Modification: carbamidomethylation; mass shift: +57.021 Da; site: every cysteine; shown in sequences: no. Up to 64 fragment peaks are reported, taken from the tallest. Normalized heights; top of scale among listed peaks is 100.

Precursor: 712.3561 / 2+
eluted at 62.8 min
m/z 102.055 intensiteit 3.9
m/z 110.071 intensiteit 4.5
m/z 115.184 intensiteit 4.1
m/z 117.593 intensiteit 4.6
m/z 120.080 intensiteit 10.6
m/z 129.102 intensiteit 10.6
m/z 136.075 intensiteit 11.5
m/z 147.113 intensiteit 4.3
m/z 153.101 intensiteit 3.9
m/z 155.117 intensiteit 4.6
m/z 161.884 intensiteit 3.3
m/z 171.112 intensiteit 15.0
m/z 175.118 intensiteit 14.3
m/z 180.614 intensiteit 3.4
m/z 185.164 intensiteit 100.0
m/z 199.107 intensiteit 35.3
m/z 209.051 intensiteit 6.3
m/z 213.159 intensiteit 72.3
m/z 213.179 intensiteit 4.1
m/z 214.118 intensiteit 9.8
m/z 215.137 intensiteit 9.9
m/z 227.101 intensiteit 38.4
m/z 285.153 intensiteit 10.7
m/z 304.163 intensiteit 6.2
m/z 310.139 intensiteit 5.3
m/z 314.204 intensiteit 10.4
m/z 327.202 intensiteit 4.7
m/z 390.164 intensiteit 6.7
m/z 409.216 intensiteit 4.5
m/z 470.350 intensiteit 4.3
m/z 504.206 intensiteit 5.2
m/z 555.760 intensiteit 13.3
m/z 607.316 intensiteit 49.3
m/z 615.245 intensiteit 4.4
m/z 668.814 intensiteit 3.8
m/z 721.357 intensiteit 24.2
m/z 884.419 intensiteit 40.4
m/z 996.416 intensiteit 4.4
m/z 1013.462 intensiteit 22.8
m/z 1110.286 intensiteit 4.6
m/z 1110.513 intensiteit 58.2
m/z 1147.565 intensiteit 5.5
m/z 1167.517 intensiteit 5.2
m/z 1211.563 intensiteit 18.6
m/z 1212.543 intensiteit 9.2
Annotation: immonium E at 102.055 | immonium Y at 136.075 | int TP-CO at 171.112 | y_1 at 175.118 | a_2 at 185.164 | int TP at 199.107 | b_2 at 213.159 | int IT at 215.137 | int PE at 227.101 | b_3 at 314.204 | int PEY at 390.164 | y_3 at 409.216 | int PEYN at 504.206 | y_9++ at 555.760 | y_5 at 607.316 | y_6 at 721.357 | y_7 at 884.419 | y_8 at 1013.462 | y_9 at 1110.513 | y_10 at 1211.563
ID: VITPEYNPTAYR
Est. probability: 0.90
Mods: none
Elemental formula: C65H98N16O20
Calculated monoisotopic mass: 1422.7143 Da
Precursor error: -11.7 ppm
Explained intensity: 80%
Bond coverage: 8 of 11
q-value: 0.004
Observed mass: 1422.698 Da
Residues whose order the peaks leave open: V1-I2, P8-T9, A10-Y11

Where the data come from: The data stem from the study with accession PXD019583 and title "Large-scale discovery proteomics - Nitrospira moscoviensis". The sample was obtained from Nitrospira moscoviensis. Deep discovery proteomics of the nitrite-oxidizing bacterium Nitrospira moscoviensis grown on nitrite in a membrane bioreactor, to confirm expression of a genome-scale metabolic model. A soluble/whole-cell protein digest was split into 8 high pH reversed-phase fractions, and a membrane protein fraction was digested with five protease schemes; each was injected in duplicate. Experimental condition: run type: fraction series; strain: M-1; genome: NZ_CP011801.1; material: cells; medium: NOB mineral salts medium with nitrite; setting: membrane bioreactor, steady state; extract: soluble protein fraction, high pH reversed-phase fractionated; fraction: high pH fraction 5. Cleavage enzyme: trypsin. Note that the instrument was Q Exactive.